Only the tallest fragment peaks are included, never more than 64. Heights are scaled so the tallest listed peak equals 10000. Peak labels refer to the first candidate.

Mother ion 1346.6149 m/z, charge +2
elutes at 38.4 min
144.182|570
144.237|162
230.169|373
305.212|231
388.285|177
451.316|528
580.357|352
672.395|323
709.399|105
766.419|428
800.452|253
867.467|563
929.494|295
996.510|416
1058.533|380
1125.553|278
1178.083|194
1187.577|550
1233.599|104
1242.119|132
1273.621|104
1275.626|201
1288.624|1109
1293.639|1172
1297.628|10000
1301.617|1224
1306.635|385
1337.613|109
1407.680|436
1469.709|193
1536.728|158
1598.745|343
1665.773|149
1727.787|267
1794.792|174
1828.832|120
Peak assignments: cleaved tag at 305.212, y1 at 451.316, y2 at 580.357, b3-H3PO4 at 672.395, y3 at 709.399, y4 at 766.419, b4-H3PO4 at 800.452, y5 at 867.467, b5-H3PO4 at 929.494, y6 at 996.510, b6-H3PO4 at 1058.533, y7 at 1125.553, y15++ at 1178.083, b7-H3PO4 at 1187.577, y16-NH3++ at 1233.599, y16++ at 1242.119, y9-H2O at 1275.626, y9 at 1293.639, precursor-H3PO4++ at 1297.628, b8-H3PO4 at 1301.617, precursor-H2O++ at 1337.613, y10 at 1407.680, b10-H3PO4 at 1469.709, y11 at 1536.728, b11-H3PO4 at 1598.745, y12 at 1665.773, b12-H3PO4 at 1727.787, y13 at 1794.792, b13-H3PO4 at 1828.832
Proposed peptides:
1. (ac)-S(ph)QK(tmtpro)QEEENPAEETGEEK(tmtpro) - high, 99%
Modified residues: acetylation on the N-terminus, phosphorylation on S1, a TMTpro tag on K3 and a TMTpro tag on K17
Molecular formula: C96[13C]14H177N24[15N]4O47P
Calculated monoisotopic mass: 2691.2410 Da
Share of listed intensity explained: 87%
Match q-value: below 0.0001
Precursor neutral mass: 2691.215 Da
Order taken from the database: K3-Q4, P9-A10

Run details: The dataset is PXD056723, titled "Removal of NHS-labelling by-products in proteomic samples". The study's record names Homo sapiens and Bos taurus. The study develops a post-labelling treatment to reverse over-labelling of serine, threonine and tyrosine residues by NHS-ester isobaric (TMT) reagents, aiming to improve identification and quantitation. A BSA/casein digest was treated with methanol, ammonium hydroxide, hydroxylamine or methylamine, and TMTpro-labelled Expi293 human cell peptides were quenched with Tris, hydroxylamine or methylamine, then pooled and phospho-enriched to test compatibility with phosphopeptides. Conditions of this sample: strain: Expi293; material: cell line tryptic peptides; treatment: pooled quench conditions; extract: phosphopeptide enriched (Zr IMAC); pooled channels: Tris, hydroxylamine, methylamine quench. For digestion, trypsin was used. Mass spectrometer Orbitrap Ascend, fragmentation HCD.